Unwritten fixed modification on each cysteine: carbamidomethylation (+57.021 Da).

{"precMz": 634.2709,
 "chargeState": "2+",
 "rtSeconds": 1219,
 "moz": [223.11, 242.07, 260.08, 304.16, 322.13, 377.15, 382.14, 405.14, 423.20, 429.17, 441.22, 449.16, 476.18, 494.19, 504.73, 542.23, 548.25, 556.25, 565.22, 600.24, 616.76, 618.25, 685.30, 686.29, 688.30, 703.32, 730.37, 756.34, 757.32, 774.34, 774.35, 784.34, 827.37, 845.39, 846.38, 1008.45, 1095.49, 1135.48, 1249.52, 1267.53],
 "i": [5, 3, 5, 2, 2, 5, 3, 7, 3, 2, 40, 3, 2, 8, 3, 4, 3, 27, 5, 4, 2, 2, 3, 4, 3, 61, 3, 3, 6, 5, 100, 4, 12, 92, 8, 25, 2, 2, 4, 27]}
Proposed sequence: DGSYAAFDHER
How sure: very strong
Chemical formula: C54H74N16O20
Monoisotopic mass: 1266.5265 Da
Precursor error: +0.6 ppm
Matched intensity: 88%
Backbone bonds with an ion: 8 of 10
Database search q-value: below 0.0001
Peak identities: 242.07 b3-H2O, 260.08 b3, 304.16 y2, 405.14 b4-H2O, 423.20 y7++, 441.22 y3, 476.18 b5-H2O, 494.19 b5, 504.73 y8++, 548.25 y9++, 556.25 y4, 565.22 b6, 685.30 y5-H2O, 686.29 y5-NH3, 703.32 y5, 756.34 y6-H2O, 757.32 y6-NH3, 774.35 y6, 827.37 y7-H2O, 845.39 y7, 1008.45 y8, 1095.49 y9, 1135.48 y10-NH3, 1267.53 p

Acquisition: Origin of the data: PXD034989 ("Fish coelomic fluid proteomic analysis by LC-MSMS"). Digested with trypsin. MS used: timsTOF Pro.